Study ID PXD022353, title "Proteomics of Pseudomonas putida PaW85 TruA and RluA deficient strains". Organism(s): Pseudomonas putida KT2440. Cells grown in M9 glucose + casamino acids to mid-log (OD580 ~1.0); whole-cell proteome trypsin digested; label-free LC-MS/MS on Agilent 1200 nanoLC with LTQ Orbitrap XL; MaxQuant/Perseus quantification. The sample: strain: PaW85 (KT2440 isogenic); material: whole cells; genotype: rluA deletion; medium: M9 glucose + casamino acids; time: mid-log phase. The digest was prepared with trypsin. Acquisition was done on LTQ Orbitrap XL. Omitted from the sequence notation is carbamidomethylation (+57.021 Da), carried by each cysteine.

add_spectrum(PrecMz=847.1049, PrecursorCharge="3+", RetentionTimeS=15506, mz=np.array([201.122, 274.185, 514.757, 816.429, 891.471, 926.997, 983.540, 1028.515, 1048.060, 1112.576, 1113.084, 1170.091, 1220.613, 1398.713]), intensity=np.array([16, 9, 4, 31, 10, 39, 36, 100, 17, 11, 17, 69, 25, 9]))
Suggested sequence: VTDEELAELIREIPDWNIEVR 99%
Modified residues: none | Chemical formula: C112H179N29O38 | Mass error: -1.5 ppm | Intensity explained: 100% | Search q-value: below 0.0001 | Species: Pseudomonas putida | Observed mass: 2538.293 Da | Order taken from the database: E8-E12, P14-D15, W16-E19, V20-R21
Fragment ions: 274.185 (y2), 816.429 (y6), 1028.515 (y8), 514.757 (y8(2+)), 891.471 (y14(2+)), 926.997 (y15(2+)), 983.540 (y16(2+)), 1048.060 (y17(2+)), 1112.576 (y18(2+)), 1170.091 (y19(2+)), 1220.613 (y20(2+)), 201.122 (b2), 1398.713 (b12), 1113.084 (y18(2+)+i)